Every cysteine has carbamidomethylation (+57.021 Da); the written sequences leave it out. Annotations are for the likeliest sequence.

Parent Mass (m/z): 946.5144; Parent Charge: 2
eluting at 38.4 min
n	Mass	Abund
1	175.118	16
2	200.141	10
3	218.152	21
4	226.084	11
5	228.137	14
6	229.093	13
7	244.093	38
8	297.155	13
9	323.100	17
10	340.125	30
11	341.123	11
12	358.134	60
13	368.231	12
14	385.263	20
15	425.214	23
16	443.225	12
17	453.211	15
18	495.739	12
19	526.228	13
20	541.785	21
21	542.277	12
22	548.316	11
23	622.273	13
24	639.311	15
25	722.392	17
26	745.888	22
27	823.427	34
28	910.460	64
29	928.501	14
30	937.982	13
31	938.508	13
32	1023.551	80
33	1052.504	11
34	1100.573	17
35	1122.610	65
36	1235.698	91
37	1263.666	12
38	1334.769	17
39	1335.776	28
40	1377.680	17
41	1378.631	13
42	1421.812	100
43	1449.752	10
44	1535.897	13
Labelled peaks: {"175.118": "y1", "385.263": "y3", "548.316": "y4", "722.392": "y6", "823.427": "y7", "910.460": "y8", "1023.551": "y9", "1122.610": "y10", "1235.698": "y11", "1334.769": "y12", "1421.812": "y13", "244.093": "b2", "358.134": "b3", "368.231": "y3-NH3", "226.084": "b2-H2O", "340.125": "b3-H2O", "453.211": "b4-H2O", "639.311": "b6-H2O", "937.982": "parent-NH3++", "229.093": "internal NN"}
Top hit: ENNISVLVLSTSSYPLR
Estimated probability: 99%
Intensity explained: 67%
Cleavages seen: 13 of 16
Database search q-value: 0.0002
Order taken from the database: E1-N2, P15-L16

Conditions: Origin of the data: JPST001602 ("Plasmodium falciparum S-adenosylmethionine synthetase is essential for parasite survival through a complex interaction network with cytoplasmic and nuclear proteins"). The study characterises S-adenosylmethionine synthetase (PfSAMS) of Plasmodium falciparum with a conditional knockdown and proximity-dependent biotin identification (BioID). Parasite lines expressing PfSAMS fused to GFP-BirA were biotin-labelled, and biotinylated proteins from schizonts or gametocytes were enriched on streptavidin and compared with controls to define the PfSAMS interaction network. The sample: organism: Plasmodium falciparum; strain: NF54; extract: streptavidin pull-down of biotinylated proteins; method: nanoLC-MS/MS Orbitrap Exploris 480 DDA positive mode. The protein sample was treated with trypsin for digestion. Fragmentation mode: HCD.